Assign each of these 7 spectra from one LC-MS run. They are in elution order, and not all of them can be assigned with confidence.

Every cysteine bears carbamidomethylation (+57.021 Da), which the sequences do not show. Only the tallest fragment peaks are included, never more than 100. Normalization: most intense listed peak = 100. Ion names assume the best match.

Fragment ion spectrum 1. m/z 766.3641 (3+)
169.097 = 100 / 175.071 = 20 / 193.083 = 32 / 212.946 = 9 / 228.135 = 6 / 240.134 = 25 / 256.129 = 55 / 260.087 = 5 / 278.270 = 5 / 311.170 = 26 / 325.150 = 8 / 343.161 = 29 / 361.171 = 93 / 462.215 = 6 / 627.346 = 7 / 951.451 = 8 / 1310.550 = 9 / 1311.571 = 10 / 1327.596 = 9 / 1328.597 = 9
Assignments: y2+ = 193.08; y4+ = 361.17; y5+ = 462.22; b3+ = 260.09; b14+ = 1310.55; y2-H2O+ = 175.07; y4-H2O+ = 343.16; internal-PA = 169.10; internal-PAA = 240.13; internal-PAS = 256.13; internal-PAAA = 311.17
Candidates:
1. DGSASSKTESTTSAKPAAASTPASS [60%]

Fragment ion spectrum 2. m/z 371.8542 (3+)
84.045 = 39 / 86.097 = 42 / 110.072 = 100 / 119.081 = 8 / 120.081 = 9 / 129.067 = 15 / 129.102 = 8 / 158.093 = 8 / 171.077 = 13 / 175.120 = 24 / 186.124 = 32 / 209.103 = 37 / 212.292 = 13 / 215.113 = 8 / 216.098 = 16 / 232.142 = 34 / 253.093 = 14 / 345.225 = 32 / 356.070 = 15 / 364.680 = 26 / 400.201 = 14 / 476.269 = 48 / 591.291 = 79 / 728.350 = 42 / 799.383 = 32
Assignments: y1+ = 175.12; y2+ = 232.14; y3+ = 345.23; y4+ = 476.27; y5+ = 591.29; y6+ = 728.35; y6++ = 364.68; y7+ = 799.38; y7++ = 400.20; b2+ = 216.10; y1-NH3+ = 158.09; y2-NH3+ = 215.11; internal-AH = 209.10; internal-HD = 253.09; immonium L/I = 86.10; immonium H = 110.07
Candidates:
1. TNVAHDMLGR [99%]

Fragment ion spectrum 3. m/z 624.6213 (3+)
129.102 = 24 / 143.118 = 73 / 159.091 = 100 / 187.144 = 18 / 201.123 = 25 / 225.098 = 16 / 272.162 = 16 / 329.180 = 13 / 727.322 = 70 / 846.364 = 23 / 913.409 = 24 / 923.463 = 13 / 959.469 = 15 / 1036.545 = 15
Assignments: y7+ = 727.32; y8+ = 913.41; b8+ = 846.36; b9+ = 959.47; y1-H2O+ = 129.10; immonium W = 159.09
Candidates:
1. AMKEDGVDIWGDGSTYK [60%]

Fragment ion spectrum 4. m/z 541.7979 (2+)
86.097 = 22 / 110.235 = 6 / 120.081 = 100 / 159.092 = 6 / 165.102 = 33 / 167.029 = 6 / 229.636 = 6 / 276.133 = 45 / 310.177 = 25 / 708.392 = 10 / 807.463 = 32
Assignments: y2+ = 310.18; y6+ = 708.39; y7+ = 807.46; b2+ = 276.13; immonium L/I = 86.10; immonium F = 120.08
Candidates:
1. FQVGVLEYK [90%]

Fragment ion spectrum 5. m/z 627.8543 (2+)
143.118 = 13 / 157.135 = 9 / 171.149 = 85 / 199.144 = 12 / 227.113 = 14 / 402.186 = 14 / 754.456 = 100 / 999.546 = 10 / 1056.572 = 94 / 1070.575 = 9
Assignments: y8+ = 754.46; y11+ = 999.55; y12+ = 1056.57; b2+ = 199.14; a2+ = 171.15
Candidates:
1. VVGGGMPLAALGGR [60%]

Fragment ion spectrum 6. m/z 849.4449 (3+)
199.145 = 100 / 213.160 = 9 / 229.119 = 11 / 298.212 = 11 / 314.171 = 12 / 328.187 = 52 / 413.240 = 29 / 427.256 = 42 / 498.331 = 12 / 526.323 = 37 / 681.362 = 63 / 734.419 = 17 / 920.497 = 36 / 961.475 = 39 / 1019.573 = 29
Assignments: y6+ = 734.42; y7+ = 920.50; y8+ = 1019.57; y16++ = 961.48; b2+ = 199.15; b3+ = 298.21; b4+ = 413.24; b5+ = 526.32; a5+ = 498.33; internal-LV = 213.16; internal-DL = 229.12; internal-VVD = 314.17; internal-VDL = 328.19; internal-VVDL = 427.26
Candidates:
1. VVVDLVPNHSSDQHVWFQQALK [90%]

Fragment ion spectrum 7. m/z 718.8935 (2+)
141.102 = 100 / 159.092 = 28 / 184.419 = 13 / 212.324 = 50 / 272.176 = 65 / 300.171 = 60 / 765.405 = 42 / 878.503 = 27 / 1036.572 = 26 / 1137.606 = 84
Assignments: y7+ = 765.41; y8+ = 878.50; y10+ = 1036.57; y11+ = 1137.61; b2+ = 300.17; a2+ = 272.18; immonium W = 159.09
Candidates:
1. IWTSALATADFLK [90%]

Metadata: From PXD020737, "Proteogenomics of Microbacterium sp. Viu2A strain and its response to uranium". The sample derives from Microbacterium sp. Sample conditions: strain: Viu2A. Enzyme: trypsin. Mass spectrometer used: Q Exactive HF.